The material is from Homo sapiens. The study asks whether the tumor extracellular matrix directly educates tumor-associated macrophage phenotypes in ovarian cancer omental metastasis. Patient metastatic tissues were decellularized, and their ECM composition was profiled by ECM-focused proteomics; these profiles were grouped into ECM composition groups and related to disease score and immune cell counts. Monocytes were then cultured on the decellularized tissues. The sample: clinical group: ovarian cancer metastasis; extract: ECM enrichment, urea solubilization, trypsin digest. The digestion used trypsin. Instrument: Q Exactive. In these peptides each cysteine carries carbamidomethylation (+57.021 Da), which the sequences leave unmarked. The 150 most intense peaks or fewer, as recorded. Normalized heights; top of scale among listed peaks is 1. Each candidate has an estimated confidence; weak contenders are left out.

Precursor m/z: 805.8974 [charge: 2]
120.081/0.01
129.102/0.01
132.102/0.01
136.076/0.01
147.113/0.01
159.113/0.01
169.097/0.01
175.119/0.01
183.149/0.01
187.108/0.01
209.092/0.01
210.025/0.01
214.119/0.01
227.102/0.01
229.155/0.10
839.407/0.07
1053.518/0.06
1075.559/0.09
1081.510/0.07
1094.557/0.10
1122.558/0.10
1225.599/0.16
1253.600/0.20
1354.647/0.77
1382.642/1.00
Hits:
1. VSDSFFRPSVMEPI 0.90
Mods: none
Mass error: -0.5 ppm
Species: Homo sapiens
Measured neutral mass: 1609.780 Da
Fragment annotation: immonium F (120.08); y1 (132.10); a2 (159.11); b2-H2O (169.10); b2 (187.11); internal-EP-H2O (209.09); internal-EP (227.10); y2 (229.16); b7 (839.41); y9 (1075.56); a10 (1094.56); b10 (1122.56); a11 (1225.60); b11 (1253.60); a12 (1354.65); b12 (1382.64)